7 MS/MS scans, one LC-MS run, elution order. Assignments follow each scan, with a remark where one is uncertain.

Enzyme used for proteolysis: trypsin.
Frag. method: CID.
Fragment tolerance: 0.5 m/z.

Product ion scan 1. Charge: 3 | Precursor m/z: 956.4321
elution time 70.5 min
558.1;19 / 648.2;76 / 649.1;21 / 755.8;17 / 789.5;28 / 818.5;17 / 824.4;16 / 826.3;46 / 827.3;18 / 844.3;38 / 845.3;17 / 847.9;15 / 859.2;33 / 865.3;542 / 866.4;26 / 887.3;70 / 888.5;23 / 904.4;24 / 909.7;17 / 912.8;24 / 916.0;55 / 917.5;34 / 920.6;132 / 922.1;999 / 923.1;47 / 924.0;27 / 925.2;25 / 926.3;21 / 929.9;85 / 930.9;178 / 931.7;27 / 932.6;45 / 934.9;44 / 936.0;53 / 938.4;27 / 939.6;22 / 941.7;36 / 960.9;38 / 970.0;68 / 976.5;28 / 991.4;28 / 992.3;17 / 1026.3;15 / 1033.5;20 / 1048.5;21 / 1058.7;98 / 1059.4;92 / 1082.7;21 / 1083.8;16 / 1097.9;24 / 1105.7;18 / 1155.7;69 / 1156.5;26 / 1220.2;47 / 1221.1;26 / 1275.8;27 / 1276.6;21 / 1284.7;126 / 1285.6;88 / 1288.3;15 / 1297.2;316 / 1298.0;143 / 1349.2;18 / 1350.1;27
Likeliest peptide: (+57.02)-LEEEDEDEEDGERGC(+57.02)TFLVGLIQK [35%]
Interpreted peaks: b22++ at 1297.2, y22++ at 1284.7, y21++ at 1220.2, y14++ at 789.5

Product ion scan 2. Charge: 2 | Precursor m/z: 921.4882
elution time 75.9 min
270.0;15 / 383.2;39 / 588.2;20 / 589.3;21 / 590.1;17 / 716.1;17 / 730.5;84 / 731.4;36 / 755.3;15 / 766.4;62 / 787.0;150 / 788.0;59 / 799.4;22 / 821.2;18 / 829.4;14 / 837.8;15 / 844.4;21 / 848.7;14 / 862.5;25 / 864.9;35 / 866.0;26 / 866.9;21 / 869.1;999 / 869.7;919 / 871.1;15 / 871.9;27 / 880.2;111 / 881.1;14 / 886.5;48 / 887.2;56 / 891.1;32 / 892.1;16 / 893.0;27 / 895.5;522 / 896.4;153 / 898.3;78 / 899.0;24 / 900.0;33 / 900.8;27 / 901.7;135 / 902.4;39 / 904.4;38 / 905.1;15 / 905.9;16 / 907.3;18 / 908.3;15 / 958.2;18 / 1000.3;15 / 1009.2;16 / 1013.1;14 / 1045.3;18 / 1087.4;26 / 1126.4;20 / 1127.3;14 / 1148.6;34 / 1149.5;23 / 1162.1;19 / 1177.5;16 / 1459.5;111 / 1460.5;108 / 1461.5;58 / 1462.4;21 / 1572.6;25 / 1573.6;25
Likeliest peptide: (+57.02)-LVLPSGMEELQAQLEK [35%]
Interpreted peaks: y14++ at 787.0, y13 at 1459.5, y13 iso1 at 1460.5, y13++ at 730.5, b3 at 383.2, y9 at 1087.4, y14 at 1572.6, y14 iso1 at 1573.6, y5 at 588.2

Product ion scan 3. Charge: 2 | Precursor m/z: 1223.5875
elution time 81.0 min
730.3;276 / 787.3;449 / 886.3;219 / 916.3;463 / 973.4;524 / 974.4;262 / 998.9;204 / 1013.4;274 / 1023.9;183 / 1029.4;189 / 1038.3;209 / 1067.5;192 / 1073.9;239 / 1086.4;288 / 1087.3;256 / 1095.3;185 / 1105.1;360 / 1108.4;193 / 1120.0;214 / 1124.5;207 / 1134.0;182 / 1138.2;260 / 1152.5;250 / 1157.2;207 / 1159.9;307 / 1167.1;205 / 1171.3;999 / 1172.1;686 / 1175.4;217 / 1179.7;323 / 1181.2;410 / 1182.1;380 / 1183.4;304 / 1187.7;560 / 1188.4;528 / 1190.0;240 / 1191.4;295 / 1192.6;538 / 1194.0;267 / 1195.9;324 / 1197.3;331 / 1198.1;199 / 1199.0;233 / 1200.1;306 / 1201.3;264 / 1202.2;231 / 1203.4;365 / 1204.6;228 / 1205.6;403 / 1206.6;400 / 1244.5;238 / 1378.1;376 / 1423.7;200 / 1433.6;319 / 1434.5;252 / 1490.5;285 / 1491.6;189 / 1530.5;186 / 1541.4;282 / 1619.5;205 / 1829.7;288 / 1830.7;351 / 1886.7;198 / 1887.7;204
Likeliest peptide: (+57.02)-AQEAC(+57.02)GPLEMDSALSVVQNLEK [20%] or AQEAC(+57.02)GPLE(+57.02)MDSALSVVQNLEK [20%] or AQEAC(+57.02)GPLEMDSALSVVQNLE(+57.02)K [10%] or AQEAC(+57.02)GPLEMD(+57.02)SALSVVQNLEK [10%]
Interpreted peaks, taking the likeliest candidate: y11 at 1187.7, y8 at 916.3, y17 iso1 at 1830.7, y13 at 1433.6, y21++ at 1159.9, y17 at 1829.7, y6 at 730.3, b9 at 1013.4, y13 iso1 at 1434.5, y9 at 1029.4, b14 at 1530.5, y20++ at 1095.3

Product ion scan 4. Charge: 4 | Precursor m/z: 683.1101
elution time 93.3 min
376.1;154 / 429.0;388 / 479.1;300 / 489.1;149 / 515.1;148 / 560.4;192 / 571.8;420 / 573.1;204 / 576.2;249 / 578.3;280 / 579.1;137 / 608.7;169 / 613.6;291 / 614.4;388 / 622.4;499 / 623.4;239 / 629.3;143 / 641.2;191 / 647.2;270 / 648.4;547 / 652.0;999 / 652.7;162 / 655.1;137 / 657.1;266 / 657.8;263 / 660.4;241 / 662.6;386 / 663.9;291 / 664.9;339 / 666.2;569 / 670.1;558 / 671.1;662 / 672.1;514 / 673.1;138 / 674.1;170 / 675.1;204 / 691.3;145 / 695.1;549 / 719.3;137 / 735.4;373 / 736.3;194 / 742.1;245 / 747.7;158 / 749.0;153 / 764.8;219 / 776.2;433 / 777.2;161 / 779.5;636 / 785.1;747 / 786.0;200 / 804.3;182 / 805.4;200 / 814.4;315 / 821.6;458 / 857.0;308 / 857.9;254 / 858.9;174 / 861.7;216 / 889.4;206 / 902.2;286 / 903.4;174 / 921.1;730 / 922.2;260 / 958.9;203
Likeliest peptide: unidentified

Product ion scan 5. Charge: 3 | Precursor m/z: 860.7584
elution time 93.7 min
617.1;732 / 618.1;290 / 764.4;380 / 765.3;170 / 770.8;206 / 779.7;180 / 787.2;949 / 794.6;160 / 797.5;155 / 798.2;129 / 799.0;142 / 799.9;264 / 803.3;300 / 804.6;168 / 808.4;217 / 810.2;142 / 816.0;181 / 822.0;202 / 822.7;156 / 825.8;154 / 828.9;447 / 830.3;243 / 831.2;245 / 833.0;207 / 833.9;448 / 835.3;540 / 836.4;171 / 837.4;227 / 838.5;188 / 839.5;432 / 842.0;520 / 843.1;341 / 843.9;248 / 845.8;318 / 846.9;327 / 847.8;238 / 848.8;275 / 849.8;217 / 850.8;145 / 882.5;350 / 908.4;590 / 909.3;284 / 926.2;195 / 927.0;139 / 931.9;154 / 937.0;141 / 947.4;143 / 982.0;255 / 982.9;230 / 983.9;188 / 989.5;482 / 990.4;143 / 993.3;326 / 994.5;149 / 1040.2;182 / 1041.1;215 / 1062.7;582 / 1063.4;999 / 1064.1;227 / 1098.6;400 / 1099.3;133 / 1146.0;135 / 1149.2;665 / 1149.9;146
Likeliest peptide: AAQTELGQQILADFEEAFPSQGTK picked at isotope +1 [30%]
Interpreted peaks: y6 at 617.1, b17++ at 908.4, y8 at 835.3, y7 at 764.4, y6 iso1 at 618.1, b18++ at 982.0, b15++ at 808.4, y19++ or b10 at 1040.2, y8 iso1 at 836.4, y7 iso1 at 765.3

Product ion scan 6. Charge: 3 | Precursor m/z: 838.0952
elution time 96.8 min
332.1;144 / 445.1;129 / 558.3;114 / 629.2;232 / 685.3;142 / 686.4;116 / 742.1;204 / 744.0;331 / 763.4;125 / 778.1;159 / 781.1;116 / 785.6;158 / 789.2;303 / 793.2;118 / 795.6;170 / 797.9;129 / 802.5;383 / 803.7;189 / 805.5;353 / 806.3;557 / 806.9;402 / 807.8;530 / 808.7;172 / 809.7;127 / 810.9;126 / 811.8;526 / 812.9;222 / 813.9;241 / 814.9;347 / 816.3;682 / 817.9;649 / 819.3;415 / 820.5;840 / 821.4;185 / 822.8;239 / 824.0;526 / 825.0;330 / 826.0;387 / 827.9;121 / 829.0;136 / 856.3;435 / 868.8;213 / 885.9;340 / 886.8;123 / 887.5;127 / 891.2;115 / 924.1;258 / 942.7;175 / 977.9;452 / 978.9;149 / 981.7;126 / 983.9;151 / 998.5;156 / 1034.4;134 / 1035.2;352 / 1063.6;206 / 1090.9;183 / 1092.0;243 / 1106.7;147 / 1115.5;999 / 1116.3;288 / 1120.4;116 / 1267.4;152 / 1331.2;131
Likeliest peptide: (+57.02)-AEHSFAGVPC(+57.02)GIMDQLIALLGQK [30%]
Interpreted peaks: b18++ at 977.9, b8 at 856.3, b16++ at 885.9, b5 or y6 at 629.2, b20++ at 1090.9, y18++ or b17++ at 942.7, y22+++ at 795.6, y9 at 983.9, y3 at 332.1, y15++ at 829.0, y4 at 445.1, y5 at 558.3

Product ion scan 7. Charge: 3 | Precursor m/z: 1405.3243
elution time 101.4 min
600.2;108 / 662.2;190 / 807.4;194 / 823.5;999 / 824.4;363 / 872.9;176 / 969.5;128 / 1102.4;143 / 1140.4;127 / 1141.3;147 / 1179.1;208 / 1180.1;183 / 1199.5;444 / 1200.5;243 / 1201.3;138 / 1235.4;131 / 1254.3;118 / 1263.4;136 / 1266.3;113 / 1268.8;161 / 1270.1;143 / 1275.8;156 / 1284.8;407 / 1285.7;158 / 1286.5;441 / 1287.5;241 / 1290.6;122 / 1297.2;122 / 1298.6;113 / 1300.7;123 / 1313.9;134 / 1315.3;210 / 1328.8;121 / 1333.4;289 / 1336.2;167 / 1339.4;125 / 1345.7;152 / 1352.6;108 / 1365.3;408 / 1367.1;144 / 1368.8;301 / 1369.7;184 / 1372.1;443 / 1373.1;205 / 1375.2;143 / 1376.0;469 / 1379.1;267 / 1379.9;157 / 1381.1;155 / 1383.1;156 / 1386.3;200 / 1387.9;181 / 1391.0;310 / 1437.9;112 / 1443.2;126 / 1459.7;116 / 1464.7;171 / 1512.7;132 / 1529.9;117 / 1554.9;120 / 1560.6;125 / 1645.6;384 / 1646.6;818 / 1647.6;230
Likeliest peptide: LAINSDLC(+57.02)C(+57.02)SSQDLEFTLQC(+57.02)LVPDFSPPIETPGFGER picked at isotope +1 [55%]
Interpreted peaks: y15++ at 823.5, y11 at 1199.5, y12 at 1286.5, b22++ at 1284.8, y15 at 1645.6, b24++ at 1391.0, b23++ at 1333.4, y11 iso1 at 1200.5, y12 iso1 at 1287.5, y6 at 662.2, y16++ at 872.9, b13 or b25++ at 1464.7, y24++ at 1375.2, y10 at 1102.4, b21++ at 1235.4, b14-NH3 at 1560.6, y22++ at 1254.3, y11++ at 600.2